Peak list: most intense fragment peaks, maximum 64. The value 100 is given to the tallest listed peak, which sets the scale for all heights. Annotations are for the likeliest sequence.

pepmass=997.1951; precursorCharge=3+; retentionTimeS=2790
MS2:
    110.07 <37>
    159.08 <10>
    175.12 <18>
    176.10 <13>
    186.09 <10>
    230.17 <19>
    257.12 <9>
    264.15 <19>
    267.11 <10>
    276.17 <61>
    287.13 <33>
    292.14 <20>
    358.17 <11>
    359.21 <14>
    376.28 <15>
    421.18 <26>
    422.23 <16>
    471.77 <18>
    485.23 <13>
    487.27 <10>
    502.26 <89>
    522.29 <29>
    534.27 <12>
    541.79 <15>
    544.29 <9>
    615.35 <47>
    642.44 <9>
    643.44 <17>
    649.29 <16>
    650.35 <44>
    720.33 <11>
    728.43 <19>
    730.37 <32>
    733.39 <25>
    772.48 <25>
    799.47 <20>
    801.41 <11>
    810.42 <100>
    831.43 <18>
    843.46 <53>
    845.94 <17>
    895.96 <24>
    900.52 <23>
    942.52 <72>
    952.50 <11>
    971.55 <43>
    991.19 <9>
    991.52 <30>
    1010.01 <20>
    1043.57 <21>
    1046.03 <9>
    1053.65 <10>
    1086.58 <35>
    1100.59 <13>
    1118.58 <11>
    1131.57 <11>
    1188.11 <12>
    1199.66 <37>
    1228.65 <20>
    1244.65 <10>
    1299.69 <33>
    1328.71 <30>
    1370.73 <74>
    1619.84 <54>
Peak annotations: immonium H = 110.07 | int TG = 159.08 | y1 = 175.12 | int QG = 186.09 | tag ion = 230.17 | int GQA = 257.12 | int HE = 267.11 | y2 = 276.17 | int TGQ = 287.13 | int PGH = 292.14 | int TGQA = 358.17 | b1 = 359.21 | int PGHE = 421.18 | y4-NH3 = 485.23 | b2 = 487.27 | y4 = 502.26 | int PGHEL = 534.27 | b3 = 544.29 | y5 = 615.35 | int PGHELD = 649.29 | y6 = 728.43 | b4 = 730.37 | y13++ = 733.39 | y7 = 799.47 | y15-H2O++ = 801.41 | y15++ = 810.42 | b14++ = 831.43 | b5 = 843.46 | y16++ = 845.94 | b15++ = 895.96 | y8 = 900.52 | b6 = 942.52 | b16++ = 952.50 | y9 = 971.55 | precursor-H2O+++ = 991.19 | precursor-NH3+++ = 991.52 | b17++ = 1010.01 | b7 = 1043.57 | y10 = 1086.58 | b8 = 1100.59 | b20++ = 1131.57 | b21++ = 1188.11 | y11 = 1199.66 | b9 = 1228.65 | b22++ = 1244.65 | b10 = 1299.69 | y12 = 1328.71 | b11 = 1370.73 | y15 = 1619.84
Interpretation: [TMT6plex]-EQGWLVTGQAAPGHELDATAILPETR (prob. 0.99)
Chemical formula: C129[13C]4H210N35[15N]O42 | Precursor mass error: +4.2 ppm | Matched intensity: 84% | Backbone bonds with an ion: 23 of 25 | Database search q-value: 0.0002 | Protein match: Phosphodiesterase (DQK91_10840, A0A6P1ZFY0) | Position in protein: 284-309 | Neutral mass: 2988.563 Da | Order taken from the database: P12-G13, P23-E24

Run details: organism=Oceanidesulfovibrio marinus. Sample conditions: run type: fraction series; strain: CS1; material: cells. Proteolytic enzyme: trypsin. How were the spectra acquired? On Q Exactive Plus, using HCD.